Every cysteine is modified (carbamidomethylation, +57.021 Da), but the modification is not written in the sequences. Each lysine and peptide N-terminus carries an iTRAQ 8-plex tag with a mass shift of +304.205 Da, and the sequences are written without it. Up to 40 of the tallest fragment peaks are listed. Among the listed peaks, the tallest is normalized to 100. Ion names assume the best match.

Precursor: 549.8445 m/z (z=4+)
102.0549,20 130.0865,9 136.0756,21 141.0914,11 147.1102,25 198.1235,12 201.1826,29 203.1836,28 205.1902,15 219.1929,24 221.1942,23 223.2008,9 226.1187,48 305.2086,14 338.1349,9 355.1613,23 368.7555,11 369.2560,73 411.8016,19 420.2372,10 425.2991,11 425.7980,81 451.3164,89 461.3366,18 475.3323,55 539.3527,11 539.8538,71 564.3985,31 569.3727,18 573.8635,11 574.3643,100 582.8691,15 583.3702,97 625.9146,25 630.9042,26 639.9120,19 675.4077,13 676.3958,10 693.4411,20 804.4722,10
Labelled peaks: 102.0549 = imm E, 198.1235 = internal-PQ-CO, 226.1187 = internal-PQ, 305.2086 = intact tag, 355.1613 = internal-PQE, 369.2560 = b1++, 425.7980 = b2++, 451.3164 = y1, 475.3323 = b3++, 539.8538 = b4++, 564.3985 = y2, 574.3643 = b5-H2O++, 583.3702 = b5++, 630.9042 = b6-H2O++, 639.9120 = b6++, 693.4411 = y3, 804.4722 = y4-NH3
Top candidate: KLVESLPQEIK
Reliability: confident
PTMs: only the fixed ones
Mass error: -7.7 ppm
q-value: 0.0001
Neutral mass: 2195.349 Da
Order taken from the database: P7-Q8

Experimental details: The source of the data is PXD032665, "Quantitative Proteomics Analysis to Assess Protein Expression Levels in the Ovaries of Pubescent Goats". The biological material was derived from Capra hircus. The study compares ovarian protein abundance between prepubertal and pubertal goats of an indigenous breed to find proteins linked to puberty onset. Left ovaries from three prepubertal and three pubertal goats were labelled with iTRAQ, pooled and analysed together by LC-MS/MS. Protease for the digest: trypsin. Instrument | Q Exactive HF.